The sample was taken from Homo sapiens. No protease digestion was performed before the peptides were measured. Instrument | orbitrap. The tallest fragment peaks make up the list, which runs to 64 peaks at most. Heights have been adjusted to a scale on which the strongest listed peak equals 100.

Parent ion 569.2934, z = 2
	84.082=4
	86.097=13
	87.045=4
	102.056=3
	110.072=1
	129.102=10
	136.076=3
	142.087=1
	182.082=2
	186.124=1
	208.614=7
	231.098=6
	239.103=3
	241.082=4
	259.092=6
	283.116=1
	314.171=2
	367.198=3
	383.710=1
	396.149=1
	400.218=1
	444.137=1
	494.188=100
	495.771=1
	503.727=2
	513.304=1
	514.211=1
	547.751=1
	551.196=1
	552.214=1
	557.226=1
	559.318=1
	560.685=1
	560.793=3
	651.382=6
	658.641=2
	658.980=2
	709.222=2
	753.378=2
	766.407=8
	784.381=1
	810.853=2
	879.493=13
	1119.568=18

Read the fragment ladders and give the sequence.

The precursor appears at m/z 569.2934 with charge 2+; its neutral mass is 1136.572 Da.

Stepping through the y ions from the C-terminus, beginning from water plus a proton (19.018):
y1 182.082: +163.064 = Y
y2 239.103: +57.021 = G
y3 367.198: +128.095 = K
y(n) 651.382: +284.184 = maybe K + R; order not shown
y(n) 766.407: +115.025 = D
y(n) 879.493: +113.086 = L/I
The gap from the last y ion to the whole peptide (MH+) is 258.09, which corresponds to a gap consistent with E + E

What the steps support is [258.09 Da]LD[284.184 Da]KGY; they leave the rest open. I and L are not distinguished.

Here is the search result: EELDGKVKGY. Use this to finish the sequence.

- EE: calculated 258.085, observed 258.09
- GKV: calculated 284.185, observed 284.184
Total: 1136.571 Da calculated, 1136.572 Da from the precursor.

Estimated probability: 0.99
Peaks accounted for:
y1: 182.082
y2: 239.103
y3: 367.198
y6: 651.382
y7: 766.407
y7^2+: 383.710
y8: 879.493
b2: 259.092
y9-18^2+: 495.771
b2-18: 241.082
b7-18: 753.378
a1: 102.056
a2: 231.098
internal DGKV: 400.218
K-17 immonium: 84.082
L/I immonium: 86.097
Y immonium: 136.076